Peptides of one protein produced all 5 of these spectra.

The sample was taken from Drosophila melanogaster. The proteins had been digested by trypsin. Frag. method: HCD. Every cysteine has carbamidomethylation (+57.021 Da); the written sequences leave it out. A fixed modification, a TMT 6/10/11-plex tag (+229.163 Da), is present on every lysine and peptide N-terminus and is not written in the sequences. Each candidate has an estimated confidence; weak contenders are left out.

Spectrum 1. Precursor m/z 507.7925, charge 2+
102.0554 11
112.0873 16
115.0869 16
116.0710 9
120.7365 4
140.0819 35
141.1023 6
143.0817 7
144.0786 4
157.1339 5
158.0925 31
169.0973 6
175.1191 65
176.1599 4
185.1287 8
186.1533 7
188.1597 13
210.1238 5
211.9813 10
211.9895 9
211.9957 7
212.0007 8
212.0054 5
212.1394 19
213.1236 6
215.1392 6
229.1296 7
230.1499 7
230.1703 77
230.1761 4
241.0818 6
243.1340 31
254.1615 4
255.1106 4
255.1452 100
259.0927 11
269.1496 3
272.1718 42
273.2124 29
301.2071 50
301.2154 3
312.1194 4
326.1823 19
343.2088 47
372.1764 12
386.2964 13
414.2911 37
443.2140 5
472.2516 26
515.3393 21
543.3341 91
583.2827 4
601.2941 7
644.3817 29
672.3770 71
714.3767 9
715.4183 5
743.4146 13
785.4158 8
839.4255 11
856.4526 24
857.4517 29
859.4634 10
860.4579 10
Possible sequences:
* ALEEAPR: confident
Assignments: y1 +R at 175.1191; y2 +P at 272.1718; y3 +A at 343.2088; y4 +E at 472.2516; y5 +E at 601.2941; y6 +L at 714.3767; b1 +A at 301.2071; b2 +L at 414.2911; b3 +E at 543.3341; b4 +E at 672.3770; b5 +A at 743.4146; y1-17 at 158.0925; y2-18 at 254.1615; y2-17 at 255.1452; y3-17 at 326.1823; y5-18 at 583.2827; a1 at 273.2124; a2 at 386.2964; a3 at 515.3393; a4 at 644.3817; a5 at 715.4183; internal AP-28 at 141.1023; internal AP at 169.0973; internal LE-28 at 215.1392; internal EE-18 at 241.0818; internal LE at 243.1340; internal EE at 259.0927; internal LEE at 372.1764; internal LEEA at 443.2140; immonium E at 102.0554; immonium R-17 at 112.0873; cleaved tag at 230.1703

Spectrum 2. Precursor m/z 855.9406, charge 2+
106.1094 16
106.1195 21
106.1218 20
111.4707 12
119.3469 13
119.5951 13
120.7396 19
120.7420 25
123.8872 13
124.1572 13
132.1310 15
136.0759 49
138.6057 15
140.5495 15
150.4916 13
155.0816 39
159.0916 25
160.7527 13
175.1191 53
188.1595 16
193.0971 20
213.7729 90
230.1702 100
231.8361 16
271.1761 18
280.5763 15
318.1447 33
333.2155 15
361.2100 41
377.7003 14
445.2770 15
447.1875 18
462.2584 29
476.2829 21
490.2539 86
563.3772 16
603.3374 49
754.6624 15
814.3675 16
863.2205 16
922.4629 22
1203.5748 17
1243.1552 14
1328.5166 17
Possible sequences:
* MELWPGYETSIR: confident
Assignments: y1 +R at 175.1191; y4 +TSI at 476.2829; y8 at 922.4629; b1 +M at 361.2100; b2 +E at 490.2539; b3 +L at 603.3374; y2-17 at 271.1761; a1 at 333.2155; a2 at 462.2584; internal PGY at 318.1447; internal PGYE at 447.1875; immonium Y at 136.0759; immonium W at 159.0916; cleaved tag at 230.1702

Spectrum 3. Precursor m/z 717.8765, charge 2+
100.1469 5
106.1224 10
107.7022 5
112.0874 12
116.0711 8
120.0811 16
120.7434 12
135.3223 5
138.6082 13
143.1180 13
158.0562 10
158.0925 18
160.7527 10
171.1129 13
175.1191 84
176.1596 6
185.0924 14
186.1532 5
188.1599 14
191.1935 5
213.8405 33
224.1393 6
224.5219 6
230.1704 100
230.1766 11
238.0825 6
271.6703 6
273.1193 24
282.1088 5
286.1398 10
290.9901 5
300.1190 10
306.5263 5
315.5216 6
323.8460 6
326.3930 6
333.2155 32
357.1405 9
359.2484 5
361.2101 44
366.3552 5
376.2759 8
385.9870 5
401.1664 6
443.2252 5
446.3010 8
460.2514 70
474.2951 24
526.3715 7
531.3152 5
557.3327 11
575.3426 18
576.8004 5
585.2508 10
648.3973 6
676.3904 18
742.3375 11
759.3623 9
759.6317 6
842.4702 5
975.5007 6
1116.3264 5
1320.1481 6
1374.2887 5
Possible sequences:
* MLTTPSDGLDR: confident
Assignments: y1 +R at 175.1191; y4 +GLD at 460.2514; y7 +PSD at 759.3623; b1 +M at 361.2101; b2 +L at 474.2951; b3 +T at 575.3426; b4 +T at 676.3904; b7 +PSD at 975.5007; y1-17 at 158.0925; y2-17 at 273.1193; y4-17 at 443.2252; y7-17 at 742.3375; b3-18 at 557.3327; b6-18 at 842.4702; a1 at 333.2155; a2 at 446.3010; a4 at 648.3973; internal GL-28 at 143.1180; internal GL at 171.1129; internal PS at 185.0924; internal PSD-18 at 282.1088; internal TPS at 286.1398; internal PSD at 300.1190; internal PSDG at 357.1405; internal TPSD at 401.1664; internal PSDGLD at 585.2508; immonium R-17 at 112.0874; cleaved tag at 230.1704

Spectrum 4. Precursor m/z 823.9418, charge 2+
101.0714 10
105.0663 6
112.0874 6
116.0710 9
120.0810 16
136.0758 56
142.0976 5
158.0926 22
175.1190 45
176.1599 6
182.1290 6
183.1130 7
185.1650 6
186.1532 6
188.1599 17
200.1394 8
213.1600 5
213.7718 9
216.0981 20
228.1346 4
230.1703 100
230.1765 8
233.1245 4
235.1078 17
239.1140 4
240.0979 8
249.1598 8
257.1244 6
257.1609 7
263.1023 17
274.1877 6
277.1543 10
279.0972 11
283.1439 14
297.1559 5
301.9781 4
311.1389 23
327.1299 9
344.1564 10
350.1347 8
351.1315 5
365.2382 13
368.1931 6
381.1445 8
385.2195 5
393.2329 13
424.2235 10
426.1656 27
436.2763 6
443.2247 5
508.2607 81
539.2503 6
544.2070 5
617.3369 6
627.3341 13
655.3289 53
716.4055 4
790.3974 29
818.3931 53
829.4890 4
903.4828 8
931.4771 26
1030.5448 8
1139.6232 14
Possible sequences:
* YDFYLVSQQVR: confident
Assignments: y1 +R at 175.1190; y2 +V at 274.1877; y5 +SQQ at 617.3369; y6 +V at 716.4055; y7 +L at 829.4890; y9 +FY at 1139.6232; b1 +Y at 393.2329; b2 +D at 508.2607; b3 +F at 655.3289; b4 +Y at 818.3931; b5 +L at 931.4771; b6 +V at 1030.5448; y1-17 at 158.0926; y2-17 at 257.1609; y3-17 at 385.2195; a1 at 365.2382; a3 at 627.3341; a4 at 790.3974; a5 at 903.4828; internal LV-28 at 185.1650; internal QV-28 at 200.1394; internal LV at 213.1600; internal SQ at 216.0981; internal QV at 228.1346; internal DF-28 at 235.1078; internal YL-28 at 249.1598; internal QQ at 257.1244; internal DF at 263.1023; internal YL at 277.1543; internal FY-28 at 283.1439; internal FY at 311.1389; internal SQQ at 344.1564; internal FYL at 424.2235; internal DFY at 426.1656; internal VSQQ at 443.2247; internal DFYL at 539.2503; immonium Q at 101.0714; immonium R-17 at 112.0874; immonium F at 120.0810; immonium Y at 136.0758; cleaved tag at 230.1703

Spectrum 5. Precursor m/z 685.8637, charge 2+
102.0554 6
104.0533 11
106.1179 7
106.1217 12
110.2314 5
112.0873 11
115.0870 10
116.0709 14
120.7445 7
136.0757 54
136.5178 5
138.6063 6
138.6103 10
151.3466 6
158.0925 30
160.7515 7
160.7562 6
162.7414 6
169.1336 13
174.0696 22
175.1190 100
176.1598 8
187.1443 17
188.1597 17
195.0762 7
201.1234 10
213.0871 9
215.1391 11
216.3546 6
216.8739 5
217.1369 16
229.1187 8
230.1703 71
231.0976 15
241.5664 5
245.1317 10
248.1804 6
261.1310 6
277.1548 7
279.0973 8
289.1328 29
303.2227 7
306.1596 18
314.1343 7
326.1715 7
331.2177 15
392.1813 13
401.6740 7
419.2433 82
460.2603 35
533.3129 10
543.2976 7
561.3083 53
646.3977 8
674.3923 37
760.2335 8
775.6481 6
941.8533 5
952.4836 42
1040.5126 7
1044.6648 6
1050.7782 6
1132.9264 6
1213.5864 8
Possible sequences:
* TETIYDIMR: confident
Assignments: y1 +R at 175.1190; y2 +M at 306.1596; y3 +I at 419.2433; y8 at 1040.5126; b1 +T at 331.2177; b2 +E at 460.2603; b3 +T at 561.3083; b4 +I at 674.3923; b6 +YD at 952.4836; y1-17 at 158.0925; y2-17 at 289.1328; b3-18 at 543.2976; a1 at 303.2227; a3 at 533.3129; a4 at 646.3977; internal TI-28 at 187.1443; internal DI-28 at 201.1234; internal ET-18 at 213.0871; internal TI at 215.1391; internal IM-28 at 217.1369; internal DI at 229.1187; internal ET at 231.0976; internal IM at 245.1317; internal IY at 277.1548; internal YD at 279.0973; internal IYD at 392.1813; immonium E at 102.0554; immonium M at 104.0533; immonium R-17 at 112.0873; immonium Y at 136.0757; cleaved tag at 230.1703

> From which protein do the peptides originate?
Protein piwi (piwi, Q9VKM1).

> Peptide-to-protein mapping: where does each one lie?
ALEEAPR (55-61), MELWPGYETSIR (231-242), TETIYDIMR (261-269), MLTTPSDGLDR (467-477), YDFYLVSQQVR (757-767).

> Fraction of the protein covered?
Sequence coverage is 6% (50 of 843 residues).